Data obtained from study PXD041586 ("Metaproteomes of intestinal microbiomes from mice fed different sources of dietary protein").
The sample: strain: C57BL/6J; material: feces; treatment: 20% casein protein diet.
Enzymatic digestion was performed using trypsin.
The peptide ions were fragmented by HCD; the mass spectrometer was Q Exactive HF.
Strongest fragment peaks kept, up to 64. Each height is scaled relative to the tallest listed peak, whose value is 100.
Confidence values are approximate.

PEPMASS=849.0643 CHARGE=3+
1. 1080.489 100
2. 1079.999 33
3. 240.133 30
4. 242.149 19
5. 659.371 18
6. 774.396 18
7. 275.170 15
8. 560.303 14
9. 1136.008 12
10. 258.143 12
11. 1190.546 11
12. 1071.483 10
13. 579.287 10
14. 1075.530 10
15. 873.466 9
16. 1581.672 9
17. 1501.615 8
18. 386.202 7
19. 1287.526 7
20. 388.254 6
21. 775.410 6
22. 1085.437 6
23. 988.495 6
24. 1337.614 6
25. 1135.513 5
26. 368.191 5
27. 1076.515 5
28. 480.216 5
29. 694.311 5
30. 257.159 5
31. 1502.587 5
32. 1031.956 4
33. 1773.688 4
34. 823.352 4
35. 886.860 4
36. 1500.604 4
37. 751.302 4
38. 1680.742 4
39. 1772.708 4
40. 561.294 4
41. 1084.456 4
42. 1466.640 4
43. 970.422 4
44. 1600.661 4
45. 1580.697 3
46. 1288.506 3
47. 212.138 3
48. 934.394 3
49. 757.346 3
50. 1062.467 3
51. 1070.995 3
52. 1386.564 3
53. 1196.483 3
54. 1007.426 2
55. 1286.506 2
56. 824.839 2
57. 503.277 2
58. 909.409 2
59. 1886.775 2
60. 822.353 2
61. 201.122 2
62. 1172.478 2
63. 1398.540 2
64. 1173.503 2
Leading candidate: GSLQPGTSHVN(deam)EFDSDVDVGDLQK
Assignment confidence: 95%
Alternatives: none
PTMs: deamidation on N11
Molecular formula: C107H165N29O43
Precursor error: +3.7 ppm
Share of listed intensity explained: 71%
Cleavages seen: 18 of 23
Protein: Pancreatic triacylglycerol lipase (Pnlip, Q6P8U6)
Measured neutral mass: 2544.171 Da
Residues the ladder does not order: G1-L3, G6-S8, Q23-K24
Identified fragments: y2 at 275.170 | y3 at 388.254 | y4 at 503.277 | y5 at 560.303 | y6 at 659.371 | y7 at 774.396 | y8 at 873.466 | y9 at 988.495 | y10 at 1075.530 | y11 at 1190.546 | y12 at 1337.614 | y13 at 1466.640 | y14 at 1581.672 | y15 at 1680.742 | y16++ at 909.409 | y19++ at 1031.956 | y20++ at 1080.489 | b3 at 258.143 | b4 at 386.202 | b18 at 1886.775 | b22++ at 1136.008 | y2-H2O at 257.159 | y20-H2O++ at 1071.483 | y21-H2O++ at 1135.513 | b3-H2O at 240.133 | b4-H2O at 368.191 | b11-NH3 at 1062.467 | int SL at 201.122 | int LQ at 242.149 | int PGTSH at 480.216 | int PGTSHV at 579.287